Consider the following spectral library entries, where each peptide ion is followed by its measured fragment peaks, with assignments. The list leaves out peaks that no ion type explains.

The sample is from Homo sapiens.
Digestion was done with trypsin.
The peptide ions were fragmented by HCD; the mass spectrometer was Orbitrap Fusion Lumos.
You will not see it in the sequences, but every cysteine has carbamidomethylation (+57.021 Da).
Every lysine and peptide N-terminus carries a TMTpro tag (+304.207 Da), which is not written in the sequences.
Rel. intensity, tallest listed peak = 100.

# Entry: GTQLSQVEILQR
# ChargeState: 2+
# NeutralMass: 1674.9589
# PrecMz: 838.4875
m/z (Th),int,Ion
1314.729,44.08,y11
1260.709,42.59,b9
1213.689,39.84,y10
1147.625,100.00,b8
1085.626,37.05,y9
1018.584,34.75,b7
972.546,76.94,y8
919.515,43.83,b6
829.972,59.28,precursor-NH3++
829.480,75.72,precursor-H2O++
704.425,57.57,b4
591.342,67.75,b3
529.345,67.12,y4
416.261,33.92,y3
362.235,36.26,b1
305.214,74.91,whole tag
175.119,82.79,y1
ID confidence: 99%

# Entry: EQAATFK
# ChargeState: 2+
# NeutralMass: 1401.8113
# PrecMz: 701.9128
m/z (Th),int,Ion
969.567,45.26,y6
952.507,36.60,b6
951.558,9.13,y6-H2O
934.495,23.75,b6-H2O
924.509,13.09,a6
841.509,53.70,y5
805.437,66.79,b5
787.426,18.76,b5-H2O
777.443,7.74,a5
770.472,72.40,y4
704.389,96.00,b4
699.435,85.58,y3
693.400,18.39,precursor-NH3++
692.907,24.72,precursor-H2O++
681.423,4.89,y3-H2O
676.395,8.06,a4
633.352,90.88,b3
605.357,20.58,a3
598.388,65.37,y2
562.315,70.30,b2
534.321,15.61,a2
451.320,92.48,y1
434.257,100.00,b1
406.262,19.07,a1
305.214,32.96,whole tag
ID confidence: 99%

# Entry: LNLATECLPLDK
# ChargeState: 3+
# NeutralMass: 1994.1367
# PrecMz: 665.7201
m/z (Th),int,Ion
1219.665,9.33,b8
1191.670,2.73,a8
1106.580,21.36,b7
1078.586,4.89,a7
1049.598,2.11,y6
946.551,21.17,b6
928.542,5.68,b6-H2O
889.566,3.79,y5
817.509,15.25,b5
799.498,6.65,b5-H2O
776.482,100.00,y4
758.472,2.58,y4-H2O
716.461,41.87,b4
679.430,17.52,y3
645.424,24.89,b3
617.430,2.26,a3
566.346,40.25,y2
532.341,14.97,b2
451.319,40.39,y1
445.287,2.54,y5++
418.298,5.85,b1
391.128,2.27,internal-TEC
388.745,28.46,y4++
326.171,4.16,internal-PLD
305.214,4.94,whole tag
290.080,1.82,internal-EC
231.097,2.96,internal-TE
213.087,2.01,internal-TE-H2O
211.144,6.54,internal-LP
183.149,12.61,internal-LP-CO
ID confidence: 99%

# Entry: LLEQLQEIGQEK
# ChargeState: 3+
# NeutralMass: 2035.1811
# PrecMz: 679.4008
m/z (Th),int,Ion
1158.666,27.01,b7
1029.624,15.89,b6
1007.567,9.46,y6
901.566,52.30,b5
878.525,18.43,y5
873.571,5.37,a5
788.482,100.00,b4
765.441,81.30,y4
760.488,4.61,a4
748.415,10.73,y4-NH3
708.420,15.98,y3
691.395,7.08,y3-NH3
660.424,31.82,b3
580.362,37.32,y2
562.351,5.53,y2-H2O
531.382,30.23,b2
451.319,71.21,y1
418.298,22.18,b1
371.192,9.88,internal-LEQ
345.708,6.06,y3-H2O++
305.214,7.97,whole tag
258.108,25.75,internal-EQ
242.149,12.52,internal-QL
240.097,7.76,internal-EQ-H2O
230.113,5.27,internal-EQ-CO
186.087,4.96,internal-GQ
ID confidence: 99%

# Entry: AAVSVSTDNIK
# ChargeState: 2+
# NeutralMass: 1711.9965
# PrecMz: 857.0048
m/z (Th),int,Ion
1337.759,49.56,y10
1266.721,11.85,y9
1262.686,34.29,b10
1167.650,34.78,y8
1149.604,27.60,b9
1080.619,13.25,y7
1035.564,25.45,b8
981.552,48.40,y6
847.997,40.56,precursor-H2O++
732.456,18.95,b5
714.446,17.29,b5-H2O
678.447,31.89,y3
633.389,33.74,b4
615.378,13.92,b4-H2O
564.404,14.58,y2
546.357,39.71,b3
451.320,100.00,y1
447.288,45.51,b2
376.251,96.20,b1
348.256,23.29,a1
305.214,61.53,whole tag
ID confidence: 99%